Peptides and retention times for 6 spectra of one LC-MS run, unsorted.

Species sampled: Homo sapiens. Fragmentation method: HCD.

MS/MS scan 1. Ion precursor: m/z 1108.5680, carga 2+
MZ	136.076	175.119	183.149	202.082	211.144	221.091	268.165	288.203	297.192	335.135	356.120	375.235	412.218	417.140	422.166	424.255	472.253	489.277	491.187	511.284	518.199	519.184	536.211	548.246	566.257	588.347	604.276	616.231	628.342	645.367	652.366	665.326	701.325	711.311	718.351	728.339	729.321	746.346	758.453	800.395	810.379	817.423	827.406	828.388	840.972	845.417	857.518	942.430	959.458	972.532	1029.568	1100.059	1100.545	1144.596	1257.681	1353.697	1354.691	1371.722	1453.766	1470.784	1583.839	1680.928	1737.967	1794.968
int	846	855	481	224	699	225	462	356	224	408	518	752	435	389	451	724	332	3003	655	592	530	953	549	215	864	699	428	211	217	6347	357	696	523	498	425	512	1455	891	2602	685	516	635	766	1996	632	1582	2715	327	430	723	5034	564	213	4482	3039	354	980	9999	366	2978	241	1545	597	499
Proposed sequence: YGNSGGPLVNLDGDVIGVNSLR, probability 99%
Peak assignments: 136.076 -> imm Y, 175.119 -> y_1, 183.149 -> internal PL-CO, 202.082 -> internal NS, 211.144 -> internal PL, 221.091 -> b_2, 268.165 -> internal GPL, 288.203 -> y_2, 335.135 -> b_3, 375.235 -> y_3, 422.166 -> b_4, 424.255 -> internal PLVN, 472.253 -> y_4-NH3, 489.277 -> y_4, 518.199 -> b_6-H2O, 519.184 -> b_6-NH3, 536.211 -> b_6, 588.347 -> y_5, 616.231 -> b_7-NH3, 628.342 -> y_6-NH3, 645.367 -> y_6, 652.366 -> internal PLVNLD, 718.351 -> a_8, 728.339 -> b_8-H2O, 729.321 -> b_8-NH3, 746.346 -> b_8, 758.453 -> y_7, 817.423 -> a_9, 827.406 -> b_9-H2O, 828.388 -> b_9-NH3, 840.972 -> y_16²⁺, 845.417 -> b_9, 857.518 -> y_8, 942.430 -> b_10-NH3, 959.458 -> b_10, 1029.568 -> y_10, 1100.059 -> precursor-NH3²⁺, 1144.596 -> y_11, 1257.681 -> y_12, 1354.691 -> y_13-NH3, 1371.722 -> y_13, 1453.766 -> y_14-NH3, 1470.784 -> y_14, 1680.928 -> y_16, 1794.968 -> y_18
Recorded at 50.7 min

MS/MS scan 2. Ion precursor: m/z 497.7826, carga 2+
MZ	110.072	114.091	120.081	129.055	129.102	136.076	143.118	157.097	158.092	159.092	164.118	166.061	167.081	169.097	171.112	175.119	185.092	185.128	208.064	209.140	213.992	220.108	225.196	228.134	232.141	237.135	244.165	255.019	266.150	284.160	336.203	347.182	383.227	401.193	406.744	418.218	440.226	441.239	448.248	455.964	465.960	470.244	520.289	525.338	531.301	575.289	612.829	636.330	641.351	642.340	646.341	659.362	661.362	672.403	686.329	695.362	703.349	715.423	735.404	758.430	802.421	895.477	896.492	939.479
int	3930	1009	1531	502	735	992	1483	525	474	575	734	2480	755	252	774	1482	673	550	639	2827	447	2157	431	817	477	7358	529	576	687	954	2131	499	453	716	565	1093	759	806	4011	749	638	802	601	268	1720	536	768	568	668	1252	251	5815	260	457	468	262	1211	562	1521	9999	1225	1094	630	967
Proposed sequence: VHVQLWGR, probability 99%
Peak assignments: 110.072 -> imm H, 158.092 -> y_1-NH3, 159.092 -> imm W, 175.119 -> y_1, 209.140 -> a_2, 228.134 -> internal VQ, 232.141 -> y_2, 237.135 -> b_2, 336.203 -> b_3, 401.193 -> y_3-NH3, 418.218 -> y_3, 448.248 -> y_7²⁺, 531.301 -> y_4, 642.340 -> y_5-NH3, 659.362 -> y_5, 758.430 -> y_6
Recorded at 42.3 min

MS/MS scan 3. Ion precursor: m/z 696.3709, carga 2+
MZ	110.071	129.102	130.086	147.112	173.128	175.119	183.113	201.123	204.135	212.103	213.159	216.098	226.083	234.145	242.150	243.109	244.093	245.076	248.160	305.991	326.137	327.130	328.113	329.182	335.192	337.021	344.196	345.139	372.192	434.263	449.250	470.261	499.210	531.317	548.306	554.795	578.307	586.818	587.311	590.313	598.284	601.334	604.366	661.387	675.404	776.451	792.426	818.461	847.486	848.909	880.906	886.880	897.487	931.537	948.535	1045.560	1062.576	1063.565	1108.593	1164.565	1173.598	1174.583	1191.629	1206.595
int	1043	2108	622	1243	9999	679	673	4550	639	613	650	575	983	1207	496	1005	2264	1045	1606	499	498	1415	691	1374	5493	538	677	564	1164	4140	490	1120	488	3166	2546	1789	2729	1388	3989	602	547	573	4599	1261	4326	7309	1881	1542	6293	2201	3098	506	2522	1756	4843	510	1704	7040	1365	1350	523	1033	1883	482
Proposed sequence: SLQN[+0.9840]TATAGIVSTK, probability 99%
Peak assignments: 129.102 -> y_1-H2O, 130.086 -> y_1-NH3, 147.112 -> y_1, 173.128 -> a_2, 183.113 -> b_2-H2O, 201.123 -> b_2, 213.159 -> internal IV, 216.098 -> internal QN[+0.9840]-CO, 242.150 -> internal LQ, 244.093 -> internal QN[+0.9840], 248.160 -> y_2, 327.130 -> internal QN[+0.9840]T-H2O, 329.182 -> b_3, 335.192 -> y_3, 345.139 -> internal QN[+0.9840]T, 434.263 -> y_4, 587.311 -> y_12-H2O²⁺, 598.284 -> b_6-H2O, 604.366 -> y_6, 675.404 -> y_7, 776.451 -> y_8, 847.486 -> y_9, 948.535 -> y_10, 1045.560 -> y_11-H2O, 1063.565 -> y_11, 1191.629 -> y_12
Recorded at 32.8 min

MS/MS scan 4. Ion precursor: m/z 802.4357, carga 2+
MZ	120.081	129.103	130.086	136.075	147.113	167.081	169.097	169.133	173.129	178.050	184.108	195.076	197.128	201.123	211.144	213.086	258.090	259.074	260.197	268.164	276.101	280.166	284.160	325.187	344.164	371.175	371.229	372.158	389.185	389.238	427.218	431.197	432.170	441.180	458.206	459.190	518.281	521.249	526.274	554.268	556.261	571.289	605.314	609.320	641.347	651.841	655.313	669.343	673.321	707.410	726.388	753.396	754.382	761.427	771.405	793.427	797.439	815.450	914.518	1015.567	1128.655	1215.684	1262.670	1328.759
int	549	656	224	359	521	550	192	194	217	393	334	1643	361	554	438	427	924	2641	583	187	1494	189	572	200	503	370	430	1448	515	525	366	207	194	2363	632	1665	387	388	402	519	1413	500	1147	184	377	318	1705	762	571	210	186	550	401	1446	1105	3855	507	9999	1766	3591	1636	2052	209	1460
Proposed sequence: QM[+15.9949]LSLTVPLSEELK, probability 99%
Peak assignments: 129.103 -> y_1-H2O, 130.086 -> y_1-NH3, 147.113 -> y_1, 169.133 -> internal VP-CO, 173.129 -> internal LS-CO, 197.128 -> internal VP, 201.123 -> internal LS, 211.144 -> internal PL, 258.090 -> b_2-H2O, 259.074 -> b_2-NH3, 260.197 -> y_2, 276.101 -> b_2, 325.187 -> b_3-CH4SO, 371.175 -> b_3-H2O, 371.229 -> y_3-H2O, 372.158 -> b_3-NH3, 389.185 -> b_3, 389.238 -> y_3, 427.218 -> internal PLSE, 458.206 -> b_4-H2O, 459.190 -> b_4-NH3, 518.281 -> y_4, 556.261 -> internal PLSEE, 571.289 -> b_5-H2O, 605.314 -> y_5, 669.343 -> internal PLSEEL, 673.321 -> b_6-NH3, 771.405 -> b_7-H2O, 793.427 -> precursor-H2O²⁺, 797.439 -> y_7-H2O, 815.450 -> y_7, 914.518 -> y_8, 1015.567 -> y_9, 1128.655 -> y_10, 1215.684 -> y_11, 1328.759 -> y_12
Recorded at 48.1 min

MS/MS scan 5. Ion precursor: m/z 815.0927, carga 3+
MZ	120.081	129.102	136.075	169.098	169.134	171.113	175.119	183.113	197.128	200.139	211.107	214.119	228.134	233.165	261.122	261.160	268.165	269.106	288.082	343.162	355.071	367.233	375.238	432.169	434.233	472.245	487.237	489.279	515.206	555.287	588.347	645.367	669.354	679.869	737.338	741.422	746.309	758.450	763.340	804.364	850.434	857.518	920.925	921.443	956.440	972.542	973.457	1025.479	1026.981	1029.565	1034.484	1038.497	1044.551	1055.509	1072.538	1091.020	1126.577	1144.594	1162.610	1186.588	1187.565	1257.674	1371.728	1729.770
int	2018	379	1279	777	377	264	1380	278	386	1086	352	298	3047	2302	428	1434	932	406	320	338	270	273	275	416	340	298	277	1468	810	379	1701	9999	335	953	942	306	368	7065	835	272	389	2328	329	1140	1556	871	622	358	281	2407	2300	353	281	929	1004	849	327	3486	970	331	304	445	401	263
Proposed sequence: INYGNSGGPLVNLDGDVIGVNSLR, probability 99%
Peak assignments: 136.075 -> imm Y, 171.113 -> internal IG, 175.119 -> y_1, 200.139 -> a_2, 211.107 -> b_2-NH3, 214.119 -> internal VN, 228.134 -> b_2, 268.165 -> internal GPL, 288.082 -> internal DGD, 343.162 -> internal NLD, 367.233 -> internal GPLV, 375.238 -> y_3, 472.245 -> y_4-NH3, 489.279 -> y_4, 588.347 -> y_5, 645.367 -> y_6, 741.422 -> y_7-NH3, 746.309 -> b_8-NH3, 758.450 -> y_7, 763.340 -> b_8, 857.518 -> y_8, 956.440 -> b_10-NH3, 972.542 -> y_9, 973.457 -> b_10, 1029.565 -> y_10, 1044.551 -> a_11, 1055.509 -> b_11-NH3, 1072.538 -> b_11, 1126.577 -> y_11-H2O, 1144.594 -> y_11, 1186.588 -> b_12, 1257.674 -> y_12, 1371.728 -> y_13
Recorded at 51.5 min

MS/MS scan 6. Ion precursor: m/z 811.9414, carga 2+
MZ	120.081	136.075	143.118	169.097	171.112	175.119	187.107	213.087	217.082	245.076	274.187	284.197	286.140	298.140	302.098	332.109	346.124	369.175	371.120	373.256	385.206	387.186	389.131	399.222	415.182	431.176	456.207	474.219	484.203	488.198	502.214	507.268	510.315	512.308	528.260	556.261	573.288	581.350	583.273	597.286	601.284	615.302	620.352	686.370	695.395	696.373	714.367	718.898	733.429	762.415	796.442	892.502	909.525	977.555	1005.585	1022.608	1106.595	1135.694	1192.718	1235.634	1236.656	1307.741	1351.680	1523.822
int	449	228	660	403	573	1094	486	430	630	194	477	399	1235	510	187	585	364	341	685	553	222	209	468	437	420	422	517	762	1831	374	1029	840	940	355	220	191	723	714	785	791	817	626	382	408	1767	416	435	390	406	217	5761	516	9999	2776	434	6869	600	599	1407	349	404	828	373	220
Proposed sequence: VSEDGLIITNAHVVR, probability 90%
Peak assignments: 143.118 -> internal GL-CO, 169.097 -> b_2-H2O, 171.112 -> internal GL, 175.119 -> y_1, 187.107 -> b_2, 217.082 -> internal SE, 245.076 -> internal ED, 274.187 -> y_2, 284.197 -> internal GLI, 286.140 -> internal DGL, 298.140 -> b_3-H2O, 302.098 -> internal EDG, 332.109 -> internal SED, 373.256 -> y_3, 389.131 -> internal SEDG, 399.222 -> internal DGLI, 415.182 -> internal EDGL, 431.176 -> b_4, 488.198 -> b_5, 510.315 -> y_4, 573.288 -> a_6, 581.350 -> y_5, 583.273 -> b_6-H2O, 601.284 -> b_6, 686.370 -> a_7, 695.395 -> y_6, 714.367 -> b_7, 718.898 -> y_13²⁺, 762.415 -> y_14²⁺, 796.442 -> y_7, 892.502 -> y_8-NH3, 909.525 -> y_8, 1005.585 -> y_9-NH3, 1022.608 -> y_9, 1135.694 -> y_10, 1192.718 -> y_11, 1307.741 -> y_12, 1523.822 -> y_14
Recorded at 53.2 min